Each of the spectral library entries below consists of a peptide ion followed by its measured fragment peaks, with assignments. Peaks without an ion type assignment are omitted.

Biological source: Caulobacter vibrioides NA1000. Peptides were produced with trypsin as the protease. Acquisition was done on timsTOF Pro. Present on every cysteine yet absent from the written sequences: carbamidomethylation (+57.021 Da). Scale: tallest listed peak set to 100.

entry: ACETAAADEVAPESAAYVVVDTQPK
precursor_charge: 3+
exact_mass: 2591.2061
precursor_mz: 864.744
m/z	Relative intensity	annotation
232.08	14	b2
355.20	17	y3-17
385.17	19	APES internal
415.18	11	ADEV internal
473.27	38	y4
515.19	12	b5-18
533.20	37	b5
604.24	60	b6
675.28	39	b7
687.37	55	y6
752.39	51	y14^2
786.43	100	y7
790.30	19	b8
885.51	71	y8
919.34	39	b9
1048.57	41	y9
1089.45	86	b11
1119.60	19	y10
Confidence: very high

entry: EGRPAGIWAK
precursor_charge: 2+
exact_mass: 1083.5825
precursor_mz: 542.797
m/z	Relative intensity	annotation
343.17	10	b3
404.23	6	y3
511.26	3	b5
533.80	7	precursor-18^2
534.29	9	precursor-17^2
568.28	4	b6
653.38	22	a7
681.37	22	b7
867.45	7	b8
910.49	8	a9
938.48	6	b9
1084.59	100	precursor
Confidence: very high